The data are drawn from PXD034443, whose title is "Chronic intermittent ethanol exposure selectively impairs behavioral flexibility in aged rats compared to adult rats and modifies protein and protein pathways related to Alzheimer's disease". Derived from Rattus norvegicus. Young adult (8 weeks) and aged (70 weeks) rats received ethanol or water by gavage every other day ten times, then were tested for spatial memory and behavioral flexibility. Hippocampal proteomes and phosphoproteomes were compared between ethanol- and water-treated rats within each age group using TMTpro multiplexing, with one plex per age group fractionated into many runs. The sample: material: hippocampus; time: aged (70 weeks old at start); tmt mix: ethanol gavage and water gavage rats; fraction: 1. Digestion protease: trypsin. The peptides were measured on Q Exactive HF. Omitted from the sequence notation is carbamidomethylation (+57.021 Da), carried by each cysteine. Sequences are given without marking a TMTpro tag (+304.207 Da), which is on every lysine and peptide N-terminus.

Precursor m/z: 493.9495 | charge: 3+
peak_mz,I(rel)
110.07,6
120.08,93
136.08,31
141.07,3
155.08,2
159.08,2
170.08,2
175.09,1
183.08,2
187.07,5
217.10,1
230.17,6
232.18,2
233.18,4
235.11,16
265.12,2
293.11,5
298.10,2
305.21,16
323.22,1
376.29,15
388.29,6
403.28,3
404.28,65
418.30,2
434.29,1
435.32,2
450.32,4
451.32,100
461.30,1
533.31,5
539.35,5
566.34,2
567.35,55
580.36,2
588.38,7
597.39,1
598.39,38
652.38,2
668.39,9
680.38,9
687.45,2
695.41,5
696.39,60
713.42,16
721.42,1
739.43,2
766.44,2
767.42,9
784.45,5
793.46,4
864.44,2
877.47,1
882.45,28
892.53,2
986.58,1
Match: VYEADFK, probability 99%
Elemental formula: C57[13C]14H108N10[15N]4O19; Precursor mass error: +0.0 ppm; Intensity explained: 84%; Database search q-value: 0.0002; Protein match: Transcription factor A, mitochondrial (Tfam, Q91ZW1); Protein's organism: Rattus norvegicus; Neutral mass: 1478.827 Da; Stretches of unproven order: none
Fragment assignments: immonium F at 120.08; immonium Y at 136.08; internal-AD-28 at 159.08; internal-AD at 187.07; internal-YE-28 at 265.12; internal-YE at 293.11; cleaved tag at 305.21; a1 at 376.29; b1 at 404.28; y1-17 at 434.29; y1 at 451.32; a2 at 539.35; b2 at 567.35; y2 at 598.39; a3 at 668.39; y3-18 at 695.41; b3 at 696.39; y3 at 713.42; a4 at 739.43; y4-18 at 766.44; b4 at 767.42; y4 at 784.45; b5-18 at 864.44; b5 at 882.45